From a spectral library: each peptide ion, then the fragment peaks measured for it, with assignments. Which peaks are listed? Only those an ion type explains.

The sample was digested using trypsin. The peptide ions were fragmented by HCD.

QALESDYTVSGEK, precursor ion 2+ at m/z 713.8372
1227.5718 [0.75] (y11),
985.4484 [0.85] (y9),
704.8344 [0.37] (p-H2O++),
620.3185 [0.33] (y6),
519.2783 [0.25] (y5),
420.2093 [1.00] (y4),
200.1028 [0.19] (b2),
182.0923 [0.19] (b2-H2O),
172.1085 [0.27] (a2),
147.1125 [0.42] (y1)
Confidence in the match: 0.99

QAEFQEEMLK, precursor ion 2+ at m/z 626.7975
1124.5262 [0.11] (y9),
1053.4926 [0.56] (y8),
1035.4873 [0.09] (y8-H2O),
924.4462 [0.69] (y7),
844.3469 [0.85] (b7-H2O),
777.3837 [0.69] (y6),
760.3548 [0.78] (y6-NH3),
759.3707 [0.23] (y6-H2O),
715.3082 [0.25] (b6-H2O),
649.3214 [0.97] (y5),
618.2932 [1.00] (p-H2O++ iso1),
617.7933 [0.89] (p-H2O++),
586.2638 [0.14] (b5-H2O),
534.2226 [0.11] (EFQE internal),
520.2785 [0.53] (y4),
502.2702 [0.14] (y4-H2O),
458.2036 [0.11] (b4-H2O),
391.2372 [0.46] (y3),
390.1335 [0.25] (EEM internal),
329.1454 [0.29] (b3),
312.1169 [0.56] (b3-NH3),
311.1345 [0.27] (b3-H2O),
276.1351 [0.29] (FQ internal),
260.1966 [0.71] (y2),
258.1082 [0.15] (QE internal),
200.1029 [0.34] (b2),
183.0765 [0.48] (b2-NH3),
182.0924 [0.47] (b2-H2O),
172.1077 [0.58] (a2),
147.1125 [0.83] (y1)
Confidence in the match: 0.99